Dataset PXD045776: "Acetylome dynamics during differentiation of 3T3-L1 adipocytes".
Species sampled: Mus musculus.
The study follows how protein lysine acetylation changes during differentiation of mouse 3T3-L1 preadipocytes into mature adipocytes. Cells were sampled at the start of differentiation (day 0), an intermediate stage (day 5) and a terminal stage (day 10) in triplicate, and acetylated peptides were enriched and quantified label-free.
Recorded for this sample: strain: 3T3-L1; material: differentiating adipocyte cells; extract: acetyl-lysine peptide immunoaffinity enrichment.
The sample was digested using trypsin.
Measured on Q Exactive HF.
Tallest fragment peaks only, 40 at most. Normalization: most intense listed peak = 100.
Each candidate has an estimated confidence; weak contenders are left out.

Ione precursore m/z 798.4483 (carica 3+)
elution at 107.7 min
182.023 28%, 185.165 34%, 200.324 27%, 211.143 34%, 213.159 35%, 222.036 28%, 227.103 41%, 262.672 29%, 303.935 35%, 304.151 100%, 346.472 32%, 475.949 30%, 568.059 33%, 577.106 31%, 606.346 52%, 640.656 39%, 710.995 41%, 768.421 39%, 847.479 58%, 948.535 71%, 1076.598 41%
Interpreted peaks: 606.346 y6+, 847.479 y8+, 948.535 y9+, 1076.598 y10+, 213.159 b2+, 768.421 b7+, 185.165 a2+
Proposed peptide: VLVDINNPEPLIQTAK[+42.0106]TTLGSK
Conf.: high
Runners-up: none close
Chemical formula: C106H181N27O35
Calculated mass: 2392.3213 Da
Precursor error: +0.7 ppm
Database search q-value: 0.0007
Protein: T-complex protein 1 subunit epsilon (Cct5, P80316)
Residues: 155-176
Organism: Mus musculus
Neutral mass: 2392.323 Da